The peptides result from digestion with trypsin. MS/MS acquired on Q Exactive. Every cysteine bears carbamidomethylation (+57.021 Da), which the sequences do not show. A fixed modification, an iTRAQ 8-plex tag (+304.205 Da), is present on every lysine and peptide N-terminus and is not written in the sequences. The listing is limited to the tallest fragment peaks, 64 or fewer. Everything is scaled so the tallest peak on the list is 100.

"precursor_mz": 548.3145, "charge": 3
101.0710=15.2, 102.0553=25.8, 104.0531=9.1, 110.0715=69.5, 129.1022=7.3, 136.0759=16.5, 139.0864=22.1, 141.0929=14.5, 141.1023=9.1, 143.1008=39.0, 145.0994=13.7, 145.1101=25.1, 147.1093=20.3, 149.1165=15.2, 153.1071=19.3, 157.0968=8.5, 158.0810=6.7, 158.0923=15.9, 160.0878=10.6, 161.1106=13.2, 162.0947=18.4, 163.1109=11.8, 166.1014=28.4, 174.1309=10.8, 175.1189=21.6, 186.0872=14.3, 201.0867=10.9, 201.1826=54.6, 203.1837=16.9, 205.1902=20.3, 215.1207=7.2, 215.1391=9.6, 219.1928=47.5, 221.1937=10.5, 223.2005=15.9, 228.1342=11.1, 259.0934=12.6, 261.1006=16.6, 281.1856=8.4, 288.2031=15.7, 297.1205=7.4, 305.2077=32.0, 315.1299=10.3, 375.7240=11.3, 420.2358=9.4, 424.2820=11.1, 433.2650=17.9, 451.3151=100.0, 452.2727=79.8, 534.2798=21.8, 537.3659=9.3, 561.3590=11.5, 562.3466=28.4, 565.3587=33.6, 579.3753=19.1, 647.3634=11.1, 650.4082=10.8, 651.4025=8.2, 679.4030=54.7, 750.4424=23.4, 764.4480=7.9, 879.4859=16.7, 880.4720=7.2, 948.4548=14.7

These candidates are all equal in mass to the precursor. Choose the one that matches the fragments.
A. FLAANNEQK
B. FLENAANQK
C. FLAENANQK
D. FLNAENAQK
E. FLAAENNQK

The answer is D.

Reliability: 99%
What each peak is: 101.0710 is immonium Q | 102.0553 is immonium E | 305.2077 is cleaved tag | 315.1299 is internal NAE | 424.2820 is a1 | 451.3151 is y1 | 452.2727 is b1 | 537.3659 is a2 | 561.3590 is y2-H2O | 562.3466 is y2-NH3 | 565.3587 is b2 | 579.3753 is y2 | 650.4082 is y3 | 651.4025 is a3 | 679.4030 is b3 | 750.4424 is b4 | 764.4480 is y4 | 879.4859 is b5